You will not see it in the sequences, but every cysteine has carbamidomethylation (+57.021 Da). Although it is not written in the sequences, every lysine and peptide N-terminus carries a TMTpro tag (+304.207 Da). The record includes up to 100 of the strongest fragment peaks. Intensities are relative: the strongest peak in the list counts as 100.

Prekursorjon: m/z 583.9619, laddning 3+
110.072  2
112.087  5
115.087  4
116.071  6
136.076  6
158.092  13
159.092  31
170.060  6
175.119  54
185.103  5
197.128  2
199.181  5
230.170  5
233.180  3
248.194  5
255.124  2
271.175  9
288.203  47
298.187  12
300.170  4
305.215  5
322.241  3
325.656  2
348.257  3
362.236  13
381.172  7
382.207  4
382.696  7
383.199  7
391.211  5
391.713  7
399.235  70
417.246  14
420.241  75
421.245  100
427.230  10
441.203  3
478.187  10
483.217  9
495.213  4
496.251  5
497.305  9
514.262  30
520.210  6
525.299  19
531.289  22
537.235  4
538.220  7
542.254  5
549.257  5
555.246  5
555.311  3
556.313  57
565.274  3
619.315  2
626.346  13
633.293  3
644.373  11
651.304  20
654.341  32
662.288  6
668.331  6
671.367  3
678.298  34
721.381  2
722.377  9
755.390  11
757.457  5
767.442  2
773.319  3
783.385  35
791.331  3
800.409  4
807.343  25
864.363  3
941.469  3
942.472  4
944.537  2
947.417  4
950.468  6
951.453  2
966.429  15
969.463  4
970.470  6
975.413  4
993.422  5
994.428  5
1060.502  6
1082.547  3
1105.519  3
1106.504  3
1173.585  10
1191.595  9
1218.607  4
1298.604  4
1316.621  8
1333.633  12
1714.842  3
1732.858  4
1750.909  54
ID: GYEEWLLNEIR + an aluminium ion in place of three protons (+23.958 Da) (site open) (highly likely)
Source protein: Alpha-actinin-2 (LOC103049266, A0A9F2WJN7)
Position in protein: 312-322
Precursor neutral mass: 1748.864 Da
Fragment matches: 112.087 is immonium R-NH3 | 136.076 is immonium Y | 158.092 is y1-NH3 | 159.092 is immonium W | 175.119 is y1 | 271.175 is y2-NH3 | 288.203 is y2 | 305.215 is whole tag | 362.236 is b1 | 399.235 is y3-H2O | 417.246 is y3 | 497.305 is a2 | 514.262 is y4-NH3 | 525.299 is b2 | 531.289 is y4 | 644.373 is y5 | 678.298 is b3 | 757.457 is y6 | 807.343 is b4 | 975.413 is b5-H2O | 993.422 is b5 | 994.428 is b5 iso1 | 1106.504 is b6 | 1333.633 is b8

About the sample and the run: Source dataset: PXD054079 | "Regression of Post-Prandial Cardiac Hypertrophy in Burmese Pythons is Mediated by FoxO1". Organism: Python bivittatus. Recorded for this sample: material: heart ventricle tissue; mixed: pooled feeding timepoints (TMT multiplex). The sample was digested using trypsin. Mass spectrometer used: Q Exactive HF-X. Note that fragments of known charge are reported as if singly charged.